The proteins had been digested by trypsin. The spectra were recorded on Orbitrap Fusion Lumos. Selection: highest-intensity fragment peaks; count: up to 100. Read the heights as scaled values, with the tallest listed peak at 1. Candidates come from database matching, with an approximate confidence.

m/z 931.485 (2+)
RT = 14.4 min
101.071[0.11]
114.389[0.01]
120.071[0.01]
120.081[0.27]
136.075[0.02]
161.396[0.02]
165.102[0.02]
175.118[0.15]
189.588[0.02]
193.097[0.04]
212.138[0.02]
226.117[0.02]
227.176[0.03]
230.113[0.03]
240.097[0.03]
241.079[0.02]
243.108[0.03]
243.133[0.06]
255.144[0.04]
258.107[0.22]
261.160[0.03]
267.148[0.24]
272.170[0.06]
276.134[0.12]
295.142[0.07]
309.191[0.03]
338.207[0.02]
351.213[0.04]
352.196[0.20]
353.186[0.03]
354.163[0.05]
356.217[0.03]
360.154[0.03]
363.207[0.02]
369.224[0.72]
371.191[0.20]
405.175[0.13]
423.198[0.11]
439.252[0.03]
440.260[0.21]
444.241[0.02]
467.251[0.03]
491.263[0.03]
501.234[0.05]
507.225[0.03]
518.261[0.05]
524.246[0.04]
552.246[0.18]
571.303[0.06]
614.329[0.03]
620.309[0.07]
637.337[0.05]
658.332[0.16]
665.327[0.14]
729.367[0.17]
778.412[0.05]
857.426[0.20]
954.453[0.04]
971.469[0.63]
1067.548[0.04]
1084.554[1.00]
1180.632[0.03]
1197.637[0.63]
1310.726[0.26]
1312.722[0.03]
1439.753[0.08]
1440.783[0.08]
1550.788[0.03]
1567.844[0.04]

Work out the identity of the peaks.
175.118 y1 +R, 272.170 y2 +P, 369.224 y3 +P, 440.260 y4 +A, 571.303 y5 +M, 658.332 y6 +S, 729.367 y7 +A, 857.426 y8 +Q, 971.469 y9 +N, 1084.554 y10 +L, 1197.637 y11 +I, 1310.726 y12 +L, 1439.753 y13 +E, 295.142 b2 +FF, 423.198 b3 +Q, 552.246 b4 +E, 665.327 b5 +L, 778.412 b6 +I, 255.144 y2-NH3, 351.213 y3-H2O, 352.196 y3-NH3, 1550.788 y14-NH3, 267.148 a2, 524.246 a4, 637.337 a5, 227.176 int. LI, 230.113 int. QE-CO, 240.097 int. QE-H2O, 243.108 int. NQ, 243.133 int. EL, 258.107 int. QE, 276.134 int. FQ, 338.207 int. ELI-H2O, 356.217 int. ELI, 371.191 int. QEL, 405.175 int. FQE, 518.261 int. FQEL, 101.071 imm. Q, 120.081 imm. F

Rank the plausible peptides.
1) FFQELILNQASMAPPR (0.99)

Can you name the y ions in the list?
y1, y2, y3, y4, y5, y6, y7, y8, y9, y10, y11, y12 and y13.